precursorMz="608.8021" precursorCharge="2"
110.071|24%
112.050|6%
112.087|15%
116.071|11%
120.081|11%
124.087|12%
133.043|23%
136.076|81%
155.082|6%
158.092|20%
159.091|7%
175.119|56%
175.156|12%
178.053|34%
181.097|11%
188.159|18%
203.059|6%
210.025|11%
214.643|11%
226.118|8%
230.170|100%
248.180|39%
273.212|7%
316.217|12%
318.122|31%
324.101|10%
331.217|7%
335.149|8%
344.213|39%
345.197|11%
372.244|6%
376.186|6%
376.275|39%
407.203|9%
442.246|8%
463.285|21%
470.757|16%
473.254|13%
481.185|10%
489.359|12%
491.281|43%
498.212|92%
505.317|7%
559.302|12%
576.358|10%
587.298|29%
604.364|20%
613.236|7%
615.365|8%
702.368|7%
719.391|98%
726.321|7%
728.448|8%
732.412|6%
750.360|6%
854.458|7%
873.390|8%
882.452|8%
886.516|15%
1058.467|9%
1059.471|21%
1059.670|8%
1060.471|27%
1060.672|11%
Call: [+229.1629]-NFLDYC[+57.0215]R (0.99)
Mods: a TMT 6/10/11-plex tag on the N-terminus and carbamidomethylation on C6 | Chemical formula: C51[13C]4H82N13[15N]O15S | Precursor error: -1.1 ppm | Intensity explained: 59% | Backbone bonds with an ion: 6 of 6 | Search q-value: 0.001 | Measured neutral mass: 1215.590 Da | Residues whose order the peaks leave open: none
Ions assigned:
110.071|24% <unassigned>
112.050|6% <unassigned>
112.087|15% <Imm-R-17>
116.071|11% <unassigned>
120.081|11% <Imm-F>
124.087|12% <unassigned>
133.043|23% <Imm-C(cam)>
136.076|81% <Imm-Y>
155.082|6% <unassigned>
158.092|20% <y1-17>
159.091|7% <unassigned>
175.119|56% <y1>
175.156|12% <unassigned>
178.053|34% <unassigned>
181.097|11% <unassigned>
188.159|18% <unassigned>
203.059|6% <unassigned>
210.025|11% <unassigned>
214.643|11% <unassigned>
226.118|8% <unassigned>
230.170|100% <cleaved tag>
248.180|39% <unassigned>
273.212|7% <unassigned>
316.217|12% <a1>
318.122|31% <y2-17>
324.101|10% <internal YC[+57.0215]>
331.217|7% <unassigned>
335.149|8% <y2>
344.213|39% <b1>
345.197|11% <unassigned>
372.244|6% <unassigned>
376.186|6% <internal FLD>
376.275|39% <unassigned>
407.203|9% <unassigned>
442.246|8% <unassigned>
463.285|21% <a2>
470.757|16% <unassigned>
473.254|13% <unassigned>
481.185|10% <y3-17>
489.359|12% <unassigned>
491.281|43% <b2>
498.212|92% <y3>
505.317|7% <unassigned>
559.302|12% <unassigned>
576.358|10% <unassigned>
587.298|29% <unassigned>
604.364|20% <b3>
613.236|7% <y4>
615.365|8% <unassigned>
702.368|7% <b4-17>
719.391|98% <b4>
726.321|7% <y5>
728.448|8% <unassigned>
732.412|6% <unassigned>
750.360|6% <unassigned>
854.458|7% <a5>
873.390|8% <y6>
882.452|8% <b5>
886.516|15% <unassigned>
1058.467|9% <unassigned>
1059.471|21% <unassigned>
1059.670|8% <unassigned>
1060.471|27% <unassigned>
1060.672|11% <unassigned>
Looks chimeric with: [+229.1629]-DQNYPGAIAIHHPNVAEK[+229.1629] (4+, m/z 608.83): y1 (376.275), b2 (473.254), y2 (505.317), y3 (576.358), b3 (587.298), b4 (750.360), y6 (886.516)

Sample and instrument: Proteins were proteolysed with trypsin.